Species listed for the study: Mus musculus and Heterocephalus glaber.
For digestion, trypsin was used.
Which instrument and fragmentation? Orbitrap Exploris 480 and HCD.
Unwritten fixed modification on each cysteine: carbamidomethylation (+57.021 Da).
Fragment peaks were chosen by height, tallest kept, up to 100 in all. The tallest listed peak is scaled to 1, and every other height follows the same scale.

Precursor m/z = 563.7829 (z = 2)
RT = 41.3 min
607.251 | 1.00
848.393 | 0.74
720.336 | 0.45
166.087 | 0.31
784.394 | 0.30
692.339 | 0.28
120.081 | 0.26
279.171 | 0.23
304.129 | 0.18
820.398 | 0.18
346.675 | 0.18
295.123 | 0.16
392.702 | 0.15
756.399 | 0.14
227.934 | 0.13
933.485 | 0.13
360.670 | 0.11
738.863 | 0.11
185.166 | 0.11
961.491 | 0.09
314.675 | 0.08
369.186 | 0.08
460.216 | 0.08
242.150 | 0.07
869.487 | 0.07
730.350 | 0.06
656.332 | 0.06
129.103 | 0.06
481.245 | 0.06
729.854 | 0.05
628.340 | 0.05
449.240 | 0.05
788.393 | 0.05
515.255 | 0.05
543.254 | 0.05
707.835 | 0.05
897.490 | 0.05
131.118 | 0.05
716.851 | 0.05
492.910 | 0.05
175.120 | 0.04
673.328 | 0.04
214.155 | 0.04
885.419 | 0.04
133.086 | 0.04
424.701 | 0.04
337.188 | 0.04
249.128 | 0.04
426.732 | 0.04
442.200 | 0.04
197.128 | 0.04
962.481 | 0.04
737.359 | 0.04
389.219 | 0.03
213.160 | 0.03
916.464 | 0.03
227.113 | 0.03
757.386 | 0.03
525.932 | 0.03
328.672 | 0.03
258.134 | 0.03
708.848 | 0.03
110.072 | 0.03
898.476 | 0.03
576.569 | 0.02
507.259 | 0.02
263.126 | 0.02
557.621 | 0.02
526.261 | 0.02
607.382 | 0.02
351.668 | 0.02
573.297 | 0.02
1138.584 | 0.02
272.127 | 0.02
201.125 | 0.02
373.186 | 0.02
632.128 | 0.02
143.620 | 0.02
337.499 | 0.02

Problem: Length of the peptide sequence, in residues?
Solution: Residue count: 9.

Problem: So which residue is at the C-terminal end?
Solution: F, phenylalanine.

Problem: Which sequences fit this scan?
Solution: SRESM[Oxidation]IQLF [near certain, 99%]

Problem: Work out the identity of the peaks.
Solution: immonium F at 120.081 | y1+ at 166.087 | internal IQ-CO at 214.155 | b2-NH3+ at 227.113 | internal IQ at 242.150 | y2+ at 279.171 | b5-H2O++ at 295.123 | b5++ at 304.129 | b6-H2O++ at 351.668 | b6++ at 360.670 | b3+ at 373.186 | y3-H2O+ at 389.219 | b7++ at 424.701 | b4+ at 460.216 | b8++ at 481.245 | b5-CH4SO+ at 543.254 | b5+ at 607.251 | a6+ at 692.339 | b6+ at 720.336 | y6-NH3+ at 737.359 | b7-CH4SO+ at 784.394 | a7+ at 820.398 | b7+ at 848.393

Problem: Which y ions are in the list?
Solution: y1 and y2.

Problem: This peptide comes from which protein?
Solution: Adenylosuccinate synthetase isozyme 2 (Adss2, P46664, Mus musculus), residues 448 to 456; number of other genes with the same peptide: 4.

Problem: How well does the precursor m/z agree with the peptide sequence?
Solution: Referenced to the computed m/z of 563.7817, the error is +2.1 ppm.